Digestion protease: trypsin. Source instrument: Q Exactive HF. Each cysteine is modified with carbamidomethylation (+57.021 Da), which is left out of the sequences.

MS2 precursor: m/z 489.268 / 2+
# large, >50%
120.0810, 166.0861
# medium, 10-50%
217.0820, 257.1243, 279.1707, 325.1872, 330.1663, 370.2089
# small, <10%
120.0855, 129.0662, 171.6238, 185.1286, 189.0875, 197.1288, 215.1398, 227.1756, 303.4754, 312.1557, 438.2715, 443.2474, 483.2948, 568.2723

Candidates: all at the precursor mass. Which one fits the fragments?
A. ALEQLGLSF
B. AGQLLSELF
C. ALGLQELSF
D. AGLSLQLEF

Selected: B, AGQLLSELF.

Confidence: 98%
Peak assignments: 120.08 [immonium F]; 129.07 [b2]; 166.09 [y1]; 189.09 [internal-SE-CO]; 217.08 [internal-SE]; 227.18 [internal-LL]; 257.12 [b3]; 279.17 [y2]; 312.16 [internal-LSE-H2O]; 330.17 [internal-LSE]; 370.21 [b4]; 443.25 [internal-LLSE]; 483.29 [b5]